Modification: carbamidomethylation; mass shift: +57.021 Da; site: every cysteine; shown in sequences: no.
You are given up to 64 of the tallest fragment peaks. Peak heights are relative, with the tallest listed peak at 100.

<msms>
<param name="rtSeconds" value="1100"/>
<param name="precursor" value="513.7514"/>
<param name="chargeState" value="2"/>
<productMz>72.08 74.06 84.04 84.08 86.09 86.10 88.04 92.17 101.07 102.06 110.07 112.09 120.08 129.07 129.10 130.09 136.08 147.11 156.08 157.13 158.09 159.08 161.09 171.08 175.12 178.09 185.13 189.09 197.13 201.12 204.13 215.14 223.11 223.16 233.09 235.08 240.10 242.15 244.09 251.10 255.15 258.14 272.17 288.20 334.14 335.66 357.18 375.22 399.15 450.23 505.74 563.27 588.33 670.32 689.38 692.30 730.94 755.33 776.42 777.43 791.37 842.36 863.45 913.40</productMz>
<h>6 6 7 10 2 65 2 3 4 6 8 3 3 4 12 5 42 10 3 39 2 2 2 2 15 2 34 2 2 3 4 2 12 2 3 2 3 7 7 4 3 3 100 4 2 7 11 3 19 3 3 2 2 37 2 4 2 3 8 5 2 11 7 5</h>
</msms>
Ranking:
1. LAGDPGEDPR, high, 99%
Chemical formula: C42H67N13O17; Calculated mass: 1025.4778 Da; Precursor mass error: +10.2 ppm; From protein: Chronophin (Pdxp, P60487); Residues: 129-138; Precursor neutral mass: 1025.488 Da
Explained peaks: y1 175.12, y2 272.17, y6 670.32, y6^2 335.66, y8 842.36, y9 913.40, b2 185.13, b3 242.15, b4 357.18, b8 755.33, y1-NH3 158.09, y2-NH3 255.15, a2 157.13, int AG-CO 101.07, int AG 129.07, int AGD 244.09, int DPGE 399.15, imm E-H2O 84.04, imm L/I 86.10, imm D 88.04, imm E 102.06, imm R-NH3 112.09

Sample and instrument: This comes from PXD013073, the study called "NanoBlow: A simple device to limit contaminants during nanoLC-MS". The sample was taken from Mus musculus. Conditions of this sample: material: brain tryptic digest; dose: 100 ng peptide injected. Digestion protease: trypsin. MS/MS on Q Exactive, fragmentation by HCD.